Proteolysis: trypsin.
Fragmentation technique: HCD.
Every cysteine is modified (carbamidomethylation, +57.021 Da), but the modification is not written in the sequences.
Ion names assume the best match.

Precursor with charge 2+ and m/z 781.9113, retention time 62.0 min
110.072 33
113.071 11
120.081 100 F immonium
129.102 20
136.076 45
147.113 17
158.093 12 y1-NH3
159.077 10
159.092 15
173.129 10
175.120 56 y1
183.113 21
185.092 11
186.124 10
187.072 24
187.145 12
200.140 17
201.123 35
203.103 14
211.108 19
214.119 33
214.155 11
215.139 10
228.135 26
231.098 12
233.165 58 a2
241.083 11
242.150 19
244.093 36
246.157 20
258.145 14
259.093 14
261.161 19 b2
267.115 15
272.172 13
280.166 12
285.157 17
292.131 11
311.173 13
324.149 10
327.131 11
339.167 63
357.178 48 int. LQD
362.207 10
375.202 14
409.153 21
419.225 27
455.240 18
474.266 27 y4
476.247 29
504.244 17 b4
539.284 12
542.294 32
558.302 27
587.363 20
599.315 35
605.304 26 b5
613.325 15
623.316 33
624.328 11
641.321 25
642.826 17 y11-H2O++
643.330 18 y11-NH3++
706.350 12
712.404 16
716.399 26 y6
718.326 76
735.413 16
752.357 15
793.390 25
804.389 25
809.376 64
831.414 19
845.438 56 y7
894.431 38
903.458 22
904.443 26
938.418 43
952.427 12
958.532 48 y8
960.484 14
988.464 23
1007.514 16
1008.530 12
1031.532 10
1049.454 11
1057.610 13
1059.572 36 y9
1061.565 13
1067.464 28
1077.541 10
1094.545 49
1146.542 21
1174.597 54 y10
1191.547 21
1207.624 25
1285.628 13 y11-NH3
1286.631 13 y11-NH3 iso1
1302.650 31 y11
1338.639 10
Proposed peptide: FLQDTIEEIGLER [confident]
Modifications: none; Formula: C69H111N17O24; Intensity explained: 28%; Bonds covered: 8 of 12; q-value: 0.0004; Observed mass: 1561.808 Da